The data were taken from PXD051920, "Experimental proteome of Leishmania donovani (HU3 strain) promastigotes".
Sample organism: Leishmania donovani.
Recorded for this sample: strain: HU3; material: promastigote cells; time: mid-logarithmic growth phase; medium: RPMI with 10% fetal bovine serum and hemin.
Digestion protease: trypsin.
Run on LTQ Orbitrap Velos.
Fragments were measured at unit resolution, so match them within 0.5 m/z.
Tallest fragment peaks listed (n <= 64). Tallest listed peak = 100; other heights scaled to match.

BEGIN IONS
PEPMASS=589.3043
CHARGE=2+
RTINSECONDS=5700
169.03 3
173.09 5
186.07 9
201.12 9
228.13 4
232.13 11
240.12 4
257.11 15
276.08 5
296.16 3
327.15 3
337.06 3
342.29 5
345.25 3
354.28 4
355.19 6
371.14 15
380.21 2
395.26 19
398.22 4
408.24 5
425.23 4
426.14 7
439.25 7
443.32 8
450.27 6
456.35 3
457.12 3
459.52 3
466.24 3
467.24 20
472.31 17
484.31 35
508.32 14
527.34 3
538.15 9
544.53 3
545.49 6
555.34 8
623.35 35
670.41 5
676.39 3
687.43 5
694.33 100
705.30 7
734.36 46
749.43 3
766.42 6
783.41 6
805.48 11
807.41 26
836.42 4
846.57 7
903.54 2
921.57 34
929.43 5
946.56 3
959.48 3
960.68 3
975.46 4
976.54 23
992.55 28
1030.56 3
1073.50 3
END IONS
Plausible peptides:
1. NAANIADLYGR (very high)
Monoisotopic mass: 1176.5887 Da
Precursor error: +4.5 ppm
Share of listed intensity explained: 62%
Assigned peaks: 169.03 (b2-17), 186.07 (b2), 232.13 (y2), 240.12 (b3-17), 257.11 (b3), 354.28 (b4-17), 371.14 (b4), 395.26 (y3), 466.24 (b5-18), 467.24 (b5-17), 484.31 (b5), 508.32 (y4), 527.34 (a6), 555.34 (b6), 623.35 (y5), 670.41 (b7), 676.39 (y6-18), 694.33 (y6), 766.42 (b8-17), 783.41 (b8), 807.41 (y7), 903.54 (y8-18), 921.57 (y8), 929.43 (b9-17), 946.56 (b9), 992.55 (y9)